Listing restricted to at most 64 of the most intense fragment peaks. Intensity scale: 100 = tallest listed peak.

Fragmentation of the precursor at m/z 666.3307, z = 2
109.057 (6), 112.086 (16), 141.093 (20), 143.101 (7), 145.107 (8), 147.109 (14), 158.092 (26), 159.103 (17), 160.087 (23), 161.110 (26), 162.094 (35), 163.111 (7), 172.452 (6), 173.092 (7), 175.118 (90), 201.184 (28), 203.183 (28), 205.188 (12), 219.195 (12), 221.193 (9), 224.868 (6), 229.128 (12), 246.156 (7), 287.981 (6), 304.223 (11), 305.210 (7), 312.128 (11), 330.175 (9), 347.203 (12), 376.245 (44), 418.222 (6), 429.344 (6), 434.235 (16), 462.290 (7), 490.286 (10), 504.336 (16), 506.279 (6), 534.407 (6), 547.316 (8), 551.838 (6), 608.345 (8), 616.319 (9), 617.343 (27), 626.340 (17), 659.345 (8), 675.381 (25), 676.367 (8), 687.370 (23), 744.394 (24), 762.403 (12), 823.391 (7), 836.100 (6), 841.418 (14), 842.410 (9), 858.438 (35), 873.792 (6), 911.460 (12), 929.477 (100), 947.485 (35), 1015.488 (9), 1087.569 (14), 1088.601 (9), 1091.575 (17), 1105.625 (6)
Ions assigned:
y1 175.118
b1 376.245
y9-H3PO4 858.438
precursor-H3PO4 2+ 617.343
y1-NH3 158.092
y7 675.381
y8-H3PO4 744.394
b5-H3PO4 687.370
imm R-NH3 112.086
y4 434.235
y2-NH3 229.128
y3 347.203
b2 490.286
y3-NH3 330.175
b4-H3PO4 616.319
y5 547.316
intact tag 305.210
y2 246.156
a2 462.290
Proposed peptides:
1. [iTRAQ8plex]-ANS[Phospho]GALSTAR (0.99)
PTMs: an iTRAQ 8-plex tag on the N-terminus and phosphorylation on S3 | Formula: C44[13C]7H91N17[15N]O21P | Theoretical neutral mass: 1330.6549 Da | Observed mass: 1330.647 Da

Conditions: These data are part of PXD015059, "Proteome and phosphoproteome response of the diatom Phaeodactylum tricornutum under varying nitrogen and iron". Species of origin: Phaeodactylum tricornutum. Conditions of this sample: material: cells; fraction: fraction 2. Recorded on LTQ Orbitrap Velos.